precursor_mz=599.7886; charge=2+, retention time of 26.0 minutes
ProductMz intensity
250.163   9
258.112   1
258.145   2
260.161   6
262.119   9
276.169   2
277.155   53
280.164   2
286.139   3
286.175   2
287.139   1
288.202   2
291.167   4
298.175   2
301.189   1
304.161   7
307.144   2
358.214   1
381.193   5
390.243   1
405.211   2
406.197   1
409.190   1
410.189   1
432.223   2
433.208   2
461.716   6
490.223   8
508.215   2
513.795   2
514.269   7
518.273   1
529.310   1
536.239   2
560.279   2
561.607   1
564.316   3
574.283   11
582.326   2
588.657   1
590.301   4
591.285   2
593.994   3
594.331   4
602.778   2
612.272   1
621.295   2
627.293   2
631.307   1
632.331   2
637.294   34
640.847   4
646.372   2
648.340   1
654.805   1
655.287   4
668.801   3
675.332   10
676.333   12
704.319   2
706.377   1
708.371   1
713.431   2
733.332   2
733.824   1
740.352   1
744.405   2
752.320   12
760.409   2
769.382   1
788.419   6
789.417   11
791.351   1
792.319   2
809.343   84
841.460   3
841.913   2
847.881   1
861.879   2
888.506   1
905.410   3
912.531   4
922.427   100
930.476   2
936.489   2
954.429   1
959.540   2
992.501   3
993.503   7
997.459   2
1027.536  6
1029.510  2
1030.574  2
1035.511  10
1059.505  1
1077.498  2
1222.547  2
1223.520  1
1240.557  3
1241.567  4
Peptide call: YLIGDFGEER, 0.99
Molecular formula: C54H79N13O18; Monoisotopic mass: 1197.5666 Da; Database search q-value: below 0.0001; Source protein: Amidophosphoribosyltransferase (purF, Q1DDB0); Species: Myxococcus xanthus
Fragment annotation: 277.155 [b2], 286.139 [int. IGD], 287.139 [y2-NH3], 304.161 [y2], 390.243 [b3], 433.208 [y3], 461.716 [y8(2+)], 490.223 [y4], 637.294 [y5], 752.320 [y6], 792.319 [y7-NH3], 809.343 [y7], 922.427 [y8], 1035.511 [y9]
Probably co-isolated: GFGFITPADGSK (2+), giving 262.119 [b3], 291.167 [y3], 406.197 [y4], 409.190 [b4], 574.283 [y6], 675.332 [y7], 788.419 [y8], 992.501 [y10]

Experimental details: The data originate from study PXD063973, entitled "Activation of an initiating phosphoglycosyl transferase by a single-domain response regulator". organism=Myxococcus xanthus DK 1622. The sample: strain: DK1622 background; material: cells. The protein sample was treated with trypsin for digestion. The fragmentation method was HCD, and the measurements were made on Orbitrap Exploris 480.